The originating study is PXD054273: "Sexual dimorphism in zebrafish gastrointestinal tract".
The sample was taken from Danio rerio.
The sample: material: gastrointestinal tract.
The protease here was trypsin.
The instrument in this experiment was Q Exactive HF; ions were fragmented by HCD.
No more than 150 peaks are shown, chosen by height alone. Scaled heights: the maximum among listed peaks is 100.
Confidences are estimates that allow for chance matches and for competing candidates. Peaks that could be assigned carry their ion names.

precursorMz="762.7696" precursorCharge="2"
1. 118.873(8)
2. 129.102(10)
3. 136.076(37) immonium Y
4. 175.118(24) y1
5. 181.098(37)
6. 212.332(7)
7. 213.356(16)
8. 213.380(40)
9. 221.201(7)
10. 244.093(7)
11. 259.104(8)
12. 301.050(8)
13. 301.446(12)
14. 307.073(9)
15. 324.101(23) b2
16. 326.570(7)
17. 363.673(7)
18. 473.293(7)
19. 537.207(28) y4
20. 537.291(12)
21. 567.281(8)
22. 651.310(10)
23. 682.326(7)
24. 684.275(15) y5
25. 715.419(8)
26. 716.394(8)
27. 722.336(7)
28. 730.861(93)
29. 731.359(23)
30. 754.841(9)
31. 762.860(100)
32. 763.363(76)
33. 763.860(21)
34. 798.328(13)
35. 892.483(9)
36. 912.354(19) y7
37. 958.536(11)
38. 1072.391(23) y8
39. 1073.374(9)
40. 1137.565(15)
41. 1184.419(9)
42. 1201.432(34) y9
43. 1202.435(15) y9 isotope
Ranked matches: {"YC(cam)EC(cam)NNFSC(cam)DR": "99%"}
Modifications: carbamidomethylation on C2, carbamidomethylation on C4 and carbamidomethylation on C9; Chemical formula: C59H85N19O23S3; Theoretical neutral mass: 1523.5228 Da; Precursor mass error: +1.2 ppm; Bonds covered: 6 of 10; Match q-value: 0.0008; Species: Danio rerio; Residues the ladder does not order: Y1-C2, S8-D10